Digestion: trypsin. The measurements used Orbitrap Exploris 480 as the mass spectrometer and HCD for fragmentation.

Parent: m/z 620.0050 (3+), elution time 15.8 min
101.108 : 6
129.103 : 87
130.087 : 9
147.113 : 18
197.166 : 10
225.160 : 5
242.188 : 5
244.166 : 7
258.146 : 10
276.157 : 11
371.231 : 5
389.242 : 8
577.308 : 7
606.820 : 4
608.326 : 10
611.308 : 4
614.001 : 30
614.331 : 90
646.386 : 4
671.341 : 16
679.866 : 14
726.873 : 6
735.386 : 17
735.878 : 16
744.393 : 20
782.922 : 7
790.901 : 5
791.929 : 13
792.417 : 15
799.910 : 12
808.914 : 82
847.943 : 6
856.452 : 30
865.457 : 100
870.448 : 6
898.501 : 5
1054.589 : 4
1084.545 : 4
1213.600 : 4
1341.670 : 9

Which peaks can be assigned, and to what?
[(147.11, "y1 +K"), (276.16, "y2 +E"), (389.24, "y3 +L"), (646.39, "y5 +EK"), (679.87, "y11++"), (744.39, "y12++ +E"), (808.91, "y13++ +E"), (865.46, "y14++ +L"), (577.31, "y14+++"), (242.19, "b2 +KL"), (371.23, "b3 +E"), (606.82, "b10++"), (1341.67, "b11 +E"), (671.34, "b11++"), (735.39, "b12++ +K"), (791.93, "b13++ +L"), (856.45, "b14++ +E"), (129.10, "y1-H2O"), (130.09, "y1-NH3"), (258.15, "y2-H2O"), (735.88, "y12-NH3++"), (799.91, "y13-H2O++"), (225.16, "b2-NH3"), (611.31, "b5-NH3"), (726.87, "b12-NH3++"), (782.92, "b13-H2O++"), (847.94, "b14-NH3++"), (101.11, "a1"), (614.00, "precursor-H2O+++"), (614.33, "precursor-NH3+++")]

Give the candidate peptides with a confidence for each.
KLEEQGERLEEKLEK
Certainty: 99%
Alternative assignments: -